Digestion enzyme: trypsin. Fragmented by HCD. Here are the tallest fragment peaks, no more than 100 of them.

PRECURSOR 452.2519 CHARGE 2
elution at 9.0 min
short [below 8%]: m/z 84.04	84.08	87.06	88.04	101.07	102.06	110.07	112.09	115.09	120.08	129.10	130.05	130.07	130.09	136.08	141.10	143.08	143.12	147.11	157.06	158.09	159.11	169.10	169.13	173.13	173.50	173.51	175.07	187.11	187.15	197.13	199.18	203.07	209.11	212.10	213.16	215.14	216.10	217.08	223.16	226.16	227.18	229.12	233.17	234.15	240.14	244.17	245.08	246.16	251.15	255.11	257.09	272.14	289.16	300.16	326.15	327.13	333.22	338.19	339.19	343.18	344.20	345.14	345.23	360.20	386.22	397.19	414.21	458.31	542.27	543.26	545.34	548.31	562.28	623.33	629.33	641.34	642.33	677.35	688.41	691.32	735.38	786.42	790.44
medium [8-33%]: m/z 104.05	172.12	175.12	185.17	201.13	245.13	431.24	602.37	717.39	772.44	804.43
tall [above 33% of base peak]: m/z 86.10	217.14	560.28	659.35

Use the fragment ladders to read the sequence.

Since the precursor at m/z 452.2519 has charge 2+, its neutral mass is 902.489 Da.

Stepping through the y ions from the C-terminus, beginning from water plus a proton (19.018):
y1 175.12: +156.10 = R
y2 246.16: +71.04 = A
y3 345.23: +99.07 = V
y4 458.31: +113.08 = L/I
y5 545.34: +87.03 = S
y6 602.37: +57.03 = G
y7 717.39: +115.02 = D
y8 804.43: +87.04 = S
Intact peptide (MH+) less the final y ion: 99.07 = V

The matched sequence, VSDGSLVAR, has a theoretical mass of 902.482 Da. Telling L from I takes more than these masses.

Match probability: 0.99
Ions assigned:
86.10,imm(L/I)
88.04,imm(D)
112.09,imm(R-NH3)
158.09,y(1)-NH3
159.11,a(2)
169.10,b(2)-H2O
175.12,y(1)
187.11,b(2)
246.16,y(2)
345.23,y(3)
458.31,y(4)
545.34,y(5)
602.37,y(6)
717.39,y(7)
786.42,y(8)-H2O
804.43,y(8)
Likely co-fragmented peptide: MIVEAANR, charge 2, m/z 452.24; its peaks: b(2) 245.13, y(2) 289.16, b(3) 344.20, y(3) 360.20, y(4) 431.24, y(5) 560.28, y(6) 659.35, y(7) 772.44